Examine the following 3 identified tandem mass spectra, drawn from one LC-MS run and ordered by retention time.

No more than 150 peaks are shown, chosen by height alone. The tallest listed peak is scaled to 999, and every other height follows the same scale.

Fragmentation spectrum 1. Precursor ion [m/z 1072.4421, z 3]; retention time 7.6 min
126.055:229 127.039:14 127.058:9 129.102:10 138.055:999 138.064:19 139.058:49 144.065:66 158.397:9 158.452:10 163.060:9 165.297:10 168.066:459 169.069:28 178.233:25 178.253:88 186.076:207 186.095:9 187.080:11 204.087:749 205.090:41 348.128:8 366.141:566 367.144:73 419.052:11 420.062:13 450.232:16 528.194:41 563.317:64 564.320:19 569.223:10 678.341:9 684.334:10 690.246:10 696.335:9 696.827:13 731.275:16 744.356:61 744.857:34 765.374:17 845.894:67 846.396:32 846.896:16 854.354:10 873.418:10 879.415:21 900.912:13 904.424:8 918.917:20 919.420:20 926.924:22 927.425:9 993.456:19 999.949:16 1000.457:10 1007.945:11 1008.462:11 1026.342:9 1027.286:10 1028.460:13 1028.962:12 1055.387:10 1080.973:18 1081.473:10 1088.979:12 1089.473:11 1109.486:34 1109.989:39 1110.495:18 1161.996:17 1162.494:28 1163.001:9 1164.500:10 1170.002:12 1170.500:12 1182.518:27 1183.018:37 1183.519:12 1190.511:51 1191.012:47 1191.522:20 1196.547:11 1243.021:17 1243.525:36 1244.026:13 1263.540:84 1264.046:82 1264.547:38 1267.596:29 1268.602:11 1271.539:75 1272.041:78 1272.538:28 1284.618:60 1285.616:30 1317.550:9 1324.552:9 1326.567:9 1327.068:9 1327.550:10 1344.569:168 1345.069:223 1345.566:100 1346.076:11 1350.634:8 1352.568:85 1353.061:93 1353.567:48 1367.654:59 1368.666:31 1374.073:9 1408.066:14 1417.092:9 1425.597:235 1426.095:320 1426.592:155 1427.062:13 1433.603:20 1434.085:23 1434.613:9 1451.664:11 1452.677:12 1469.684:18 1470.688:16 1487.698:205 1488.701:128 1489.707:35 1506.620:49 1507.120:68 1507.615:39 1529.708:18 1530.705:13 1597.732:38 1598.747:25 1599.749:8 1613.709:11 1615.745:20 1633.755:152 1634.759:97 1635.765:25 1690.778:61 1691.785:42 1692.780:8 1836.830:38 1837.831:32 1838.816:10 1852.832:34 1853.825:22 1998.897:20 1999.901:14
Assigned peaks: y4 450.232; y5 563.317; y7 765.374; y8 879.415; y9 993.456; HexNAc fragment 138.055; HexNAc fragment 144.065; HexNAc-2H2O 168.066; HexNAc-H2O 186.076; HexNAc 204.087; HexHexNAc 366.141; Hex2HexNAc 528.194; Y1 2+ 744.356; Y2 2+ 845.894; Y2+Fuc 2+ 918.917; Y3 2+ 926.924; Y4 2+ 1007.945; Y5 2+ 1088.979; Y0 1284.618; Y1 1487.698; Y1+Fuc 1633.755; Y2 1690.778; Y2+Fuc 1836.830; Y3 1852.832; HexNAc fragment iso1 139.058; HexNAc-2H2O iso1 169.069; HexNAc-H2O iso1 187.080; HexNAc iso1 205.090; HexHexNAc iso1 367.144; y5 iso1 564.320; Y1 2+ iso1 744.857; Y2 2+ iso1 846.396; Y2 2+ iso2 846.896; Y2+Fuc 2+ iso1 919.420; Y3 2+ iso1 927.425; Y5 2+ iso1 1089.473; Y0 iso1 1285.616; Y1 iso1 1488.701; Y1 iso2 1489.707; Y1+Fuc iso1 1634.759; Y1+Fuc iso2 1635.765; Y2 iso1 1691.785; Y2 iso2 1692.780; Y2+Fuc iso1 1837.831; Y3 iso1 1853.825
Match: YKN[Glycan:HexNAc4Hex6Fuc1]NSDISSTR
Assignment confidence: 90%
Formula: C126H207N21O75; Monoisotopic mass: 3214.3029 Da; Explained intensity: 56%; Backbone bonds with an ion: 5 of 10; Measured neutral mass: 3214.304 Da

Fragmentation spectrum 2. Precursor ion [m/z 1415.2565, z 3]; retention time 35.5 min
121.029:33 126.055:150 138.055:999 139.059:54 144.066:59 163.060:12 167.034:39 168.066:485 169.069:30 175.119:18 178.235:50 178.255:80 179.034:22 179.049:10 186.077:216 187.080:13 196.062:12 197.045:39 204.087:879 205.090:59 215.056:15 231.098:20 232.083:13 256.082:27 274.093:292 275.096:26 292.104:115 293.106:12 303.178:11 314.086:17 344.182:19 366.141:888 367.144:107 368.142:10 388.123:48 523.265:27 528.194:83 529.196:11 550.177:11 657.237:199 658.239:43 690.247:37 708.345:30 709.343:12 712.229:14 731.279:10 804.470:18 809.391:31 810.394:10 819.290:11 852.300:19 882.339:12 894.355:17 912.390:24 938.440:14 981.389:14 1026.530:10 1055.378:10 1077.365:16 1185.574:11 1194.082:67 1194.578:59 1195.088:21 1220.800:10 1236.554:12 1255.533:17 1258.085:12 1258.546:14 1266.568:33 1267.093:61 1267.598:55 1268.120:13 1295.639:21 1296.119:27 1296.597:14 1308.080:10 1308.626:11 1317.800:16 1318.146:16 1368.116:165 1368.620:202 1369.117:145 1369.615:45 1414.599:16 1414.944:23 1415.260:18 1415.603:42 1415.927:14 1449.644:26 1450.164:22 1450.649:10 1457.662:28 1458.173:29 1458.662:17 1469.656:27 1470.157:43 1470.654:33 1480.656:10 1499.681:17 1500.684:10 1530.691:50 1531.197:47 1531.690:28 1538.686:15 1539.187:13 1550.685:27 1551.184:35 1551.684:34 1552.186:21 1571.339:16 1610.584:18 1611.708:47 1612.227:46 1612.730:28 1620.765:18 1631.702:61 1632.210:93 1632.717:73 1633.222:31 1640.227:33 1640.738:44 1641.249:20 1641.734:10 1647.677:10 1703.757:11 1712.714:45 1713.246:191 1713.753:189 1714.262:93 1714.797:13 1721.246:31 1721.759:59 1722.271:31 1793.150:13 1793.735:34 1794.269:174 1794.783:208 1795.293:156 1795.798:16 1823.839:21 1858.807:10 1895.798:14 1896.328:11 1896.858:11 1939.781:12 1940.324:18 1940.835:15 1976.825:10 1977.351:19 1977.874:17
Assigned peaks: y1 175.119; y2 303.178; y4 523.265; y6 708.345; y7 809.391; y8 938.440; y11 1296.597; y15 1620.765; b2 231.098; b3 344.182; b8 912.390; b12 1236.554; b14 1480.656; b8-H2O 894.355; HexNAc fragment 138.055; HexNAc fragment 144.066; HexNAc-2H2O 168.066; HexNAc-H2O 186.077; HexNAc 204.087; NeuAc-H2O 274.093; NeuAc 292.104; HexHexNAc 366.141; Hex2HexNAc 528.194; HexHexNAcNeuAc 657.237; Y0 2+ 1266.568; Y1 2+ 1368.116; Y2 2+ 1469.656; Y3 2+ 1550.685; Y4 2+ 1631.702; Y5 2+ 1712.714; HexNAc fragment iso1 139.059; HexNAc-2H2O iso1 169.069; HexNAc-H2O iso1 187.080; HexNAc iso1 205.090; NeuAc-H2O iso1 275.096; NeuAc iso1 293.106; HexHexNAc iso1 367.144; Hex2HexNAc iso1 529.196; HexHexNAcNeuAc iso1 658.239; y6 iso1 709.343; y7 iso1 810.394; Y1 2+ iso1 1368.620; Y1 2+ iso2 1369.117; Y1 2+ iso3 1369.615; Y2 2+ iso1 1470.157; Y2 2+ iso2 1470.654; Y3 2+ iso1 1551.184; Y3 2+ iso2 1551.684; Y3 2+ iso3 1552.186; Y4 2+ iso1 1632.210; Y4 2+ iso2 1632.717; Y4 2+ iso3 1633.222
Match: TELFSSSC[Carbamidomethyl]PGGIMLN[Glycan:HexNAc3Hex5NeuAc1]ETGQGYQR picked at isotope +1
Assignment confidence: 90%
Formula: C171H272N34O86S2; Monoisotopic mass: 4241.7397 Da; Explained intensity: 65%; Backbone bonds with an ion: 11 of 22; Measured neutral mass: 4242.748 Da (M+1 peak)

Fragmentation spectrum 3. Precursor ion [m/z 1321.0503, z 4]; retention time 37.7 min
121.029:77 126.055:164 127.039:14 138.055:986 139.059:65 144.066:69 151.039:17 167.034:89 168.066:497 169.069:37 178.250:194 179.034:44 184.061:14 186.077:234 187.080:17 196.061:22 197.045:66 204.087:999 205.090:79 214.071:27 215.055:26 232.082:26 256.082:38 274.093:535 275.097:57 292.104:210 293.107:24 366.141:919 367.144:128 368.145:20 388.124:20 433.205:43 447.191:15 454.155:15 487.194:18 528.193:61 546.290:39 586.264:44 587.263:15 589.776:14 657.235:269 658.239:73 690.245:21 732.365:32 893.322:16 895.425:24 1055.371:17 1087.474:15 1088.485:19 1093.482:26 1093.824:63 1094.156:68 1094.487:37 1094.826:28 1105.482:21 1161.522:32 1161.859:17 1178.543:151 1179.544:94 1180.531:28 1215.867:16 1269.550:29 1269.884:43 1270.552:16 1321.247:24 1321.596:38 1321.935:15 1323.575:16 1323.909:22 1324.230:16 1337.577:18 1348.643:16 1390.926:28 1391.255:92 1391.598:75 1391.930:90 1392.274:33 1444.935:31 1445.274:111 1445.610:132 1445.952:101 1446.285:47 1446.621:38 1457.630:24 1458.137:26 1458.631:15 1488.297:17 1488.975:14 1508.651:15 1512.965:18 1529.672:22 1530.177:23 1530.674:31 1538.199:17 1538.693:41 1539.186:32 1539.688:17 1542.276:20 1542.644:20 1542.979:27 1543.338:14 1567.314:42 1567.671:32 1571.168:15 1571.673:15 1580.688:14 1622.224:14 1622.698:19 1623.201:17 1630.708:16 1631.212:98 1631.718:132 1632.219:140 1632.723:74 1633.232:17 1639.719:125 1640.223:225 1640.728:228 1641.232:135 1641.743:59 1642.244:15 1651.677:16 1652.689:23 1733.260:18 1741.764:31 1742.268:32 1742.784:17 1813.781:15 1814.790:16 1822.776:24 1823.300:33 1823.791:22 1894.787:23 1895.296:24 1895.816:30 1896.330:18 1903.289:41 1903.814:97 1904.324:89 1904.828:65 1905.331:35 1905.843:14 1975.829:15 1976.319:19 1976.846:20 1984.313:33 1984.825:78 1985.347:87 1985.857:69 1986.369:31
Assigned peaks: y4 433.205; y5 546.290; y6 732.365; y7 895.425; y10 1178.543; y10 2+ 589.776; y12 1348.643; b11 1105.482; y10-NH3 1161.522; b5-NH3 487.194; b6-NH3 586.264; b11-H2O 1087.474; HexNAc fragment 138.055; HexNAc fragment 144.066; HexNAc-2H2O 168.066; HexNAc-H2O 186.077; HexNAc 204.087; NeuAc-H2O 274.093; NeuAc 292.104; HexHexNAc 366.141; Hex2HexNAc 528.193; HexHexNAcNeuAc 657.235; Y1 3+ 1093.482; Y0 2+ 1538.199; Y1 2+ 1639.719; HexNAc fragment iso1 139.059; HexNAc-2H2O iso1 169.069; HexNAc-H2O iso1 187.080; HexNAc iso1 205.090; NeuAc-H2O iso1 275.097; NeuAc iso1 293.107; HexHexNAc iso1 367.144; HexHexNAc iso2 368.145; b6-NH3 iso1 587.263; HexHexNAcNeuAc iso1 658.239; b11-H2O iso1 1088.485; Y1 3+ iso1 1093.824; Y1 3+ iso2 1094.156; Y1 3+ iso3 1094.487; y10 iso1 1179.544; Y0 2+ iso1 1538.693; Y0 2+ iso2 1539.186; Y0 2+ iso3 1539.688; Y1 2+ iso1 1640.223; Y1 2+ iso2 1640.728; Y1 2+ iso3 1641.232
Match: QGFGNVATNTDGKN[Glycan:HexNAc4Hex5NeuAc2]YC[Carbamidomethyl]GLPGEYWLGNDK picked at isotope +1
Assignment confidence: 90%
Formula: C218H331N43O106S; Monoisotopic mass: 5279.1553 Da; Explained intensity: 63%; Backbone bonds with an ion: 7 of 27; Measured neutral mass: 5280.172 Da (M+1 peak)

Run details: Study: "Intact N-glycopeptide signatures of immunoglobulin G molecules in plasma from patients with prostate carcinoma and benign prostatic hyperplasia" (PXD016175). Source species: Homo sapiens. Conditions of this sample: material: blood plasma, purified IgG; clinical group: prostate carcinoma; extract: HILIC N-glycopeptide enrichment. Cleavage enzyme: trypsin. The spectra come from Orbitrap Fusion Lumos, and fragmentation was by HCD.